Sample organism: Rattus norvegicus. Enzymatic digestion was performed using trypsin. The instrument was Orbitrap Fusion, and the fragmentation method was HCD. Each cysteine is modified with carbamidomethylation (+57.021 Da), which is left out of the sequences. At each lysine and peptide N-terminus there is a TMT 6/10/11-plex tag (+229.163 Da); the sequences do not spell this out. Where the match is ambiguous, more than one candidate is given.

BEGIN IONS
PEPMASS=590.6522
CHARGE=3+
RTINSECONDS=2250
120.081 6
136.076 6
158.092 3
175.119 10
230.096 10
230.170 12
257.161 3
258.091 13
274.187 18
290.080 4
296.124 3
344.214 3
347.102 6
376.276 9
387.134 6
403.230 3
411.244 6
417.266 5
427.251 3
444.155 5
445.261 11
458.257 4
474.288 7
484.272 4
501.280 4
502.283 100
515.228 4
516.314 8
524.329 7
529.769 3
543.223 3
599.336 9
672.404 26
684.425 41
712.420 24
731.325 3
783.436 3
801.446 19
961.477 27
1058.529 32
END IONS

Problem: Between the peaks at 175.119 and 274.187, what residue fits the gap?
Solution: That is a gap of 99.068, so it matches valine (V) (residue mass 99.068).

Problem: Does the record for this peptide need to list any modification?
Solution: Nope.

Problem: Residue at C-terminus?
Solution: R, that is, arginine.

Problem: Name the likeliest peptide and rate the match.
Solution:
- GGTGPLPCEGVLEVR: 0.99

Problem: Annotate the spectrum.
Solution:
158.09: y1-NH3
175.12: y1
230.10: internal PC-CO
230.17: intact tag
257.16: y2-NH3
258.09: internal PC
274.19: y2
290.08: internal CE
344.21: b2
347.10: internal CEG
387.13: internal PCE
403.23: y3
417.27: a3
427.25: b3-H2O
444.16: internal PCEG
445.26: b3
474.29: a4
484.27: b4-H2O
502.28: b4
516.31: y4
529.77: y9^2
543.22: internal PCEGV
599.34: b5
672.40: y6
684.43: a6
712.42: b6
783.44: y7-H2O
801.45: y7
961.48: y8
1058.53: y9